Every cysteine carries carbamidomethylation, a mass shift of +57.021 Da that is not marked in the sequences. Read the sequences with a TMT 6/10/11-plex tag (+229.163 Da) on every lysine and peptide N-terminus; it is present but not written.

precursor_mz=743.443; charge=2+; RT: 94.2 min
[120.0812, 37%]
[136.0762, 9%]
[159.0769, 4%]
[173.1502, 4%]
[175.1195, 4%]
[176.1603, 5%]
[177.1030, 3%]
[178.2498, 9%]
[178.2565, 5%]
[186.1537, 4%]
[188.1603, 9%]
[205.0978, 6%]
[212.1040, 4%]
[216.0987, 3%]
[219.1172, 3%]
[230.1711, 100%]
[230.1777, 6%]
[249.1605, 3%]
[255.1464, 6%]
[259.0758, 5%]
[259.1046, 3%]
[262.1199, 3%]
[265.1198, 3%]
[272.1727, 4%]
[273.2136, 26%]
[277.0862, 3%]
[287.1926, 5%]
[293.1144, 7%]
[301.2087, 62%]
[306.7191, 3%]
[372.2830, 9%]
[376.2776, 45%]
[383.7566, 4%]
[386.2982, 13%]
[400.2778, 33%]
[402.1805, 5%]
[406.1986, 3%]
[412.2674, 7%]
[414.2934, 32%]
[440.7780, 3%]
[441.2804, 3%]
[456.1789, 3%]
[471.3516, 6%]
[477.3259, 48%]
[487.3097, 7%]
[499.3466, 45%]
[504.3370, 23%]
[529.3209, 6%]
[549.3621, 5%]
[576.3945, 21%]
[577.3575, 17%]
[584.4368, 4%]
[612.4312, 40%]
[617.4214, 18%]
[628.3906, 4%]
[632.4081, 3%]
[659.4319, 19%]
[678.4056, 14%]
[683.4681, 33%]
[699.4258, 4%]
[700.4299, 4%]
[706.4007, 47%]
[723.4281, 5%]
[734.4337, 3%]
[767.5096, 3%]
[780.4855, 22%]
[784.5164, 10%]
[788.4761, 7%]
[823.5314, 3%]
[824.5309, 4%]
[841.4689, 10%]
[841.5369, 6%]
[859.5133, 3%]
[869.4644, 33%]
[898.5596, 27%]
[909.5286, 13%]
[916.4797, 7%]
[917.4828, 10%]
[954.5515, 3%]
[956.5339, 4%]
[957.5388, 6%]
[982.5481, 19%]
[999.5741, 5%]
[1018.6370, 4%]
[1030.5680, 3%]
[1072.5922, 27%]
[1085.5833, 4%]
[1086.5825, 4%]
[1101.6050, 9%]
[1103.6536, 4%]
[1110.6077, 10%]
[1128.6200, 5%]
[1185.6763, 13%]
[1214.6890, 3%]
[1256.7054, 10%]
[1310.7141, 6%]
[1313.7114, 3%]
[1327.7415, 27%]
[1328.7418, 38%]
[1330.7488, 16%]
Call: AIYEYLQK - high
Modifications: only the fixed ones
Explained intensity: 46%
Bonds covered: 7 of 7
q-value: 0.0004
Stretches of unproven order: none
Ions assigned:
136.0762 immonium Y
230.1711 whole tag
273.2136 a1
301.2087 b1
376.2776 y1
386.2982 a2
406.1986 internal-IYE
414.2934 b2
456.1789 internal-YEY
487.3097 y2-NH3
504.3370 y2
549.3621 a3
577.3575 b3
617.4214 y3
678.4056 a4
706.4007 b4
734.4337 prec-H2O^2
780.4855 y4
841.4689 a5
869.4644 b5
909.5286 y5
954.5515 a6
982.5481 b6
1072.5922 y6
1110.6077 b7
1185.6763 y7

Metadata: Sampled organism(s): Desulfitobacterium hafniense DCB-2. Sample conditions: strain: DCB-2; material: cells; extract: OFF-Gel peptide fraction; fraction: 06. The peptides come from proteins digested with trypsin. Instrument: Orbitrap Fusion Lumos, HCD.